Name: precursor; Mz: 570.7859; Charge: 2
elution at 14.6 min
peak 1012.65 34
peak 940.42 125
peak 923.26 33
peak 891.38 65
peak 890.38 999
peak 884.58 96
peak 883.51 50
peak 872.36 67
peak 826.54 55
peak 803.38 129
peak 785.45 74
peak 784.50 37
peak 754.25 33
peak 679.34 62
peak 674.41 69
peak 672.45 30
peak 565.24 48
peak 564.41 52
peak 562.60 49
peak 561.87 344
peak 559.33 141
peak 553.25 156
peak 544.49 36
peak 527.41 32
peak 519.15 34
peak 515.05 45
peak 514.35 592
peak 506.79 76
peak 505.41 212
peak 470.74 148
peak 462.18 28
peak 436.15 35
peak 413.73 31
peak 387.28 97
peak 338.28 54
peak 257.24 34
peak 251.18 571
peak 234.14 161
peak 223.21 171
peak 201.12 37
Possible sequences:
#1 EAGGFIVEYR	0.98
Chemical formula: C52H77N13O16 | Mass error: -3.4 ppm | Matched intensity: 23% | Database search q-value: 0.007 | Protein's organism: Caenorhabditis elegans | Residues whose order the peaks leave open: E1-A2, I6-V7, Y9-R10
Labelled peaks:
peak 1012.65 34 = unknown
peak 940.42 125 = y8
peak 923.26 33 = unknown
peak 891.38 65 = unknown
peak 890.38 999 = unknown
peak 884.58 96 = unknown
peak 883.51 50 = y7
peak 872.36 67 = unknown
peak 826.54 55 = y6
peak 803.38 129 = b8
peak 785.45 74 = b8-H2O
peak 784.50 37 = unknown
peak 754.25 33 = unknown
peak 679.34 62 = y5
peak 674.41 69 = b7
peak 672.45 30 = unknown
peak 565.24 48 = unknown
peak 564.41 52 = unknown
peak 562.60 49 = unknown
peak 561.87 344 = parent-H2O++
peak 559.33 141 = unknown
peak 553.25 156 = unknown
peak 544.49 36 = unknown
peak 527.41 32 = unknown
peak 519.15 34 = unknown
peak 515.05 45 = unknown
peak 514.35 592 = unknown
peak 506.79 76 = unknown
peak 505.41 212 = unknown
peak 470.74 148 = y8++
peak 462.18 28 = b5
peak 436.15 35 = unknown
peak 413.73 31 = y6++
peak 387.28 97 = unknown
peak 338.28 54 = y2
peak 257.24 34 = unknown
peak 251.18 571 = unknown
peak 234.14 161 = unknown
peak 223.21 171 = unknown
peak 201.12 37 = b2

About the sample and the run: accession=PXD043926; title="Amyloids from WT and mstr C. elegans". Source organism: Caenorhabditis elegans. The study profiles the amyloid proteome of Caenorhabditis elegans, comparing wild-type (N2) worms with an mstr strain. Amyloids were enriched from young adult worms and analysed by bottom-up proteomics. The sample: strain: N2; genotype: wild type; material: whole worms; time: young adult; extract: amyloid enrichment (water-recovered, NaCl-precipitated insoluble fraction). Protease: trypsin. Recorded with HCD fragmentation (instrument: Orbitrap Fusion Lumos). Low-resolution MS/MS; allow 0.5 m/z on fragment masses.